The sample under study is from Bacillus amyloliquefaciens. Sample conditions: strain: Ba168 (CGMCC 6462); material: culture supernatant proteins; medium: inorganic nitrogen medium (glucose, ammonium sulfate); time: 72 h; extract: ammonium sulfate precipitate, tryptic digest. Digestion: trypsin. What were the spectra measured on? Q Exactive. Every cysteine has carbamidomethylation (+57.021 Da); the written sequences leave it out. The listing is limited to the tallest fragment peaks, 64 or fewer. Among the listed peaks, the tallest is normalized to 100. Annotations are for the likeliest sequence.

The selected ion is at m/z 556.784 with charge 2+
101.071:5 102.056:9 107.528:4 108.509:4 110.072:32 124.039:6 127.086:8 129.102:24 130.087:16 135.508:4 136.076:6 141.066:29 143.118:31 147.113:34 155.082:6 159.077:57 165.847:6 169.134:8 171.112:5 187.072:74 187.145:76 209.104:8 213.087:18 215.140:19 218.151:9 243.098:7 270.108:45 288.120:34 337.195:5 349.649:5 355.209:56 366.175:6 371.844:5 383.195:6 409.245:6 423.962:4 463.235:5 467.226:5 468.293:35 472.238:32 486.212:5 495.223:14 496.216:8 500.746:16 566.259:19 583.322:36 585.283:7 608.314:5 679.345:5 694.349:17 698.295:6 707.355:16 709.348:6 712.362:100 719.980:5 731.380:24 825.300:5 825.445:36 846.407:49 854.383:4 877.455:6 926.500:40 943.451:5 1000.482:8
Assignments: [(102.056, "immonium E"), (110.072, "immonium H"), (129.102, "y1-H2O"), (130.087, "y1-NH3"), (147.113, "y1"), (159.077, "a2"), (187.072, "b2"), (187.145, "int TI-CO"), (209.104, "int HA"), (215.140, "int TI"), (218.151, "y2"), (270.108, "b3-H2O"), (288.120, "b3"), (355.209, "y3"), (383.195, "b4-H2O"), (468.293, "y4"), (495.223, "int EDIH"), (583.322, "y5"), (694.349, "y6-H2O"), (712.362, "y6"), (825.445, "y7"), (926.500, "y8")]
Likeliest peptide: GETIEDIHAK, 99%
Theoretical neutral mass: 1111.5510 Da
Explained intensity: 65%
Cleavages seen: 8 of 9
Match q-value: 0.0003
Organism: Bacillus amyloliquefaciens
Neutral mass: 1111.553 Da
Order taken from the database: G1-E2